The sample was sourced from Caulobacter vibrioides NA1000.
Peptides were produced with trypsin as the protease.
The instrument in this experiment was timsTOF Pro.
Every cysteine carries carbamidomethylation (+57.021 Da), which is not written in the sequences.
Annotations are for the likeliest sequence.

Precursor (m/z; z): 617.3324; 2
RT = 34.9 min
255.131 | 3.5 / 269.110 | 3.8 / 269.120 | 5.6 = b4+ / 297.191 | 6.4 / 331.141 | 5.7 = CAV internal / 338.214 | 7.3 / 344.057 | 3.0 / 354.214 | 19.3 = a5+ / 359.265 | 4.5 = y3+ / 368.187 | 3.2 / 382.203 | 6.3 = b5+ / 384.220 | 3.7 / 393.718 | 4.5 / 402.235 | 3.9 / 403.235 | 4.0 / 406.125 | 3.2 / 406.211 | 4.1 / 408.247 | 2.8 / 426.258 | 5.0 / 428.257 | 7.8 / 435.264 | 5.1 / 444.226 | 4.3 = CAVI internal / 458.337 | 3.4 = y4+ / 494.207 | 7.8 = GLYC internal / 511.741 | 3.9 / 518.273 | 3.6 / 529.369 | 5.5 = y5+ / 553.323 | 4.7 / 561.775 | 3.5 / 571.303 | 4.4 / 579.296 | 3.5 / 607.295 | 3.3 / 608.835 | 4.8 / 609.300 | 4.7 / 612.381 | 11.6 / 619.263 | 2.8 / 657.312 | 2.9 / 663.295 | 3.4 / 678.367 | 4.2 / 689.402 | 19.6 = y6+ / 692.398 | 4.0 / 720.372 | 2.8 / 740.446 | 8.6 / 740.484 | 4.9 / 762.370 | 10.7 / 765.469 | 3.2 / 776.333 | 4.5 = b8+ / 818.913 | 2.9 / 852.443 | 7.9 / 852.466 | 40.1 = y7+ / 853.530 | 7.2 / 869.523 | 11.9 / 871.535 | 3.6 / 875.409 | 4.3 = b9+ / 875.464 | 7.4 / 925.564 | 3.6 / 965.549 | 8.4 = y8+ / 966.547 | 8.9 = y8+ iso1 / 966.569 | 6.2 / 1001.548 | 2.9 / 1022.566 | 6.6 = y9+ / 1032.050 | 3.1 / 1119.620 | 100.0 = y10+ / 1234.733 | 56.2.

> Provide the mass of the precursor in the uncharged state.
Take the m/z, subtract 1.00728, multiply what remains by 2, and you get 1232.650 Da.

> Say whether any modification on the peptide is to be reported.
No, nothing to report.

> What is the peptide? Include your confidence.
GGPGLYCAVIVK - 0.99

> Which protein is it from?
2,3,4,5-tetrahydropyridine-2,6-dicarboxylate N-succinyltransferase (dapD, Q9ABE7), residues 247 to 258.

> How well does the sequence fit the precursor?
Taking 617.3366 as the calculated m/z, the error equals -6.9 ppm.

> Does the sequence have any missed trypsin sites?
None present.

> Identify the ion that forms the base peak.
m/z 1119.620 is labelled y10+, which refers to the last 10 residues (PGLYCAVIVK), charge 1+.